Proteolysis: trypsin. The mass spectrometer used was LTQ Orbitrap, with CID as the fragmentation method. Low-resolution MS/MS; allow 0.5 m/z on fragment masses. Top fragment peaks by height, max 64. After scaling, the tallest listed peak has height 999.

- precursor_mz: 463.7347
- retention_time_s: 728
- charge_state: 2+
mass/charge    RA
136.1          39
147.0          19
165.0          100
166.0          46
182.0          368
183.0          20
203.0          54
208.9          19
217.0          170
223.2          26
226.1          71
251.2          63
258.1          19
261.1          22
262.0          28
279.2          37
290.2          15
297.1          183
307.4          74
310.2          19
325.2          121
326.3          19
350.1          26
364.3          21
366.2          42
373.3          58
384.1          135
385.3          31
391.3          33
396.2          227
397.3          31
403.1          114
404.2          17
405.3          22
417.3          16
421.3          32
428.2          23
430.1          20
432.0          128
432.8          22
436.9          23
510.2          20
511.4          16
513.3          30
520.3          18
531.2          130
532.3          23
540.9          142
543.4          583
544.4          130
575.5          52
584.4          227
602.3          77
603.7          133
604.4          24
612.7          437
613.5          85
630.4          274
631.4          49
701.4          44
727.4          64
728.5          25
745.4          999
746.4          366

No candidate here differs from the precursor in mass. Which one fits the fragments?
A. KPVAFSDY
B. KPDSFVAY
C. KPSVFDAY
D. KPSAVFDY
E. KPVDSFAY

KPVAFSDY, choice A. Totals of matched b and y ions: 13 for A, 7 for B, 5 for C, 9 for D and 7 for E.

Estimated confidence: high, 99%
Peaks accounted for: [(182.0, "y1"), (297.1, "y2"), (384.1, "y3"), (531.2, "y4"), (602.3, "y5"), (701.4, "y6"), (226.1, "b2"), (325.2, "b3"), (396.2, "b4"), (543.4, "b5"), (630.4, "b6"), (745.4, "b7"), (165.0, "y1-17"), (279.2, "y2-18"), (513.3, "y4-18"), (727.4, "b7-18"), (136.1, "immonium Y"), (397.3, "b4+i"), (532.3, "y4+i"), (544.4, "b5+i"), (631.4, "b6+i"), (728.5, "b7-18+i"), (746.4, "b7+i")]